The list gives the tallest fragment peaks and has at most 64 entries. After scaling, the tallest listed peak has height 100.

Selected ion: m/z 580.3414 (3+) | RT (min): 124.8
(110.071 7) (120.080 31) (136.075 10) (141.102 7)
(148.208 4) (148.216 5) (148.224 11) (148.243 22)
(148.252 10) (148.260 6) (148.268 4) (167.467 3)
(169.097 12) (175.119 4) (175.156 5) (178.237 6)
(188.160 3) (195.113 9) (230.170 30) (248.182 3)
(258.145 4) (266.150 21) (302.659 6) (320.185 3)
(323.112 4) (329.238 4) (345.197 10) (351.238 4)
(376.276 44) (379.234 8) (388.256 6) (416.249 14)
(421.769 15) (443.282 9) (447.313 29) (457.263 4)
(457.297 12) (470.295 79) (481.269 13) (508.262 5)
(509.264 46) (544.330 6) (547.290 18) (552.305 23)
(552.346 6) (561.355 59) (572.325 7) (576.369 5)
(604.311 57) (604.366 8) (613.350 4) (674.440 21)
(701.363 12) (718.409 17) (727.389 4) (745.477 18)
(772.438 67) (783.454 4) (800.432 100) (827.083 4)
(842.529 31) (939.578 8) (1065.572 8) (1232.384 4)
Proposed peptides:
#1 (tmt)-WMGPVPPAINAK(tmt): 99%
Theoretical neutral mass: 1738.0006 Da
Mass error: +1.0 ppm
Backbone bonds with an ion: 11 of 11
From protein: Glutathione S-transferase kappa (GSTK1, A0ABI7Y9Q5)
Protein's organism: Felis catus
Ion assignments:
ion	m/z
b5	800.432
y7^2+	470.295
a5	772.438
y3	561.355
b3	604.311
y1	376.276
y6	842.529
intact tag	230.170
y2	447.313
y4	674.440
int PPA	266.150
y5	745.477
b2	547.290
y6^2+	421.769
b1	416.249
b4	701.363
int PA	169.097
int PP	195.113
b8	1065.572
y7	939.578
int PPAI	379.234
int PA-CO	141.102
y3-NH3	544.330
a1	388.256

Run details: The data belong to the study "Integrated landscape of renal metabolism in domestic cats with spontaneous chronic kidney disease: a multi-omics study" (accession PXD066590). The sample derives from Felis catus. Experimental condition: material: kidney medulla. Digestion of the proteins employed trypsin. Spectra were acquired on Orbitrap Fusion Lumos.